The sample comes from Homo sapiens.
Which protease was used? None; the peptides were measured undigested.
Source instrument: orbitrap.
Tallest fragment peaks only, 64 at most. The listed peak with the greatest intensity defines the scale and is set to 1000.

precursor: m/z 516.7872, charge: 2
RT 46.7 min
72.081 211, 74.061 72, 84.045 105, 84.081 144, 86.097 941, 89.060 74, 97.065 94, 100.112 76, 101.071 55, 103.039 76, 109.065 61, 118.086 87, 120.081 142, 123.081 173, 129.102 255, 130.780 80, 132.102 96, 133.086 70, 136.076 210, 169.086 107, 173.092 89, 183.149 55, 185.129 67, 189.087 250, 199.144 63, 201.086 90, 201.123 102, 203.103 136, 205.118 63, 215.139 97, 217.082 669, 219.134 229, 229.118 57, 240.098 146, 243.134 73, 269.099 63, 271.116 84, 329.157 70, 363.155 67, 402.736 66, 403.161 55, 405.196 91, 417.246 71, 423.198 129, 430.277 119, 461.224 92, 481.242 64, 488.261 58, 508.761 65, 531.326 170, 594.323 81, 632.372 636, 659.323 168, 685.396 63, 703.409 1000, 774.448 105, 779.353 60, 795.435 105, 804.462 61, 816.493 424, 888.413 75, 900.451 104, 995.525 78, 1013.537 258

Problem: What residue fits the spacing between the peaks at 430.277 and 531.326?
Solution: The interval measures 101.049 and matches threonine (T), residue mass 101.048.

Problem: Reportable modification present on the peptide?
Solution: Nope.

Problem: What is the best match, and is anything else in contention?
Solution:
* SEIATTGVRV | 99%

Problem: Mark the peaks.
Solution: y_7 at 703.409; Imm-L/I at 86.097; b_2 at 217.082; y_6 at 632.372; y_8 at 816.493; a_2 at 189.087; Imm-V at 72.081; y_5 at 531.326; TT internal at 203.103; y_4 at 430.277; Imm-E-H2O at 84.045; EI-CO internal at 215.139; AT internal at 173.092; y_1 at 118.086; EI internal at 243.134; Imm-T at 74.061; IA internal at 185.129; y_7-H2O at 685.396

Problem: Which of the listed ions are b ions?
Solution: b2.

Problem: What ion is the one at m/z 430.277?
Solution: The ion y_4 gives the peak at m/z 430.277; it corresponds to the last 4 residues (GVRV), charge 1+.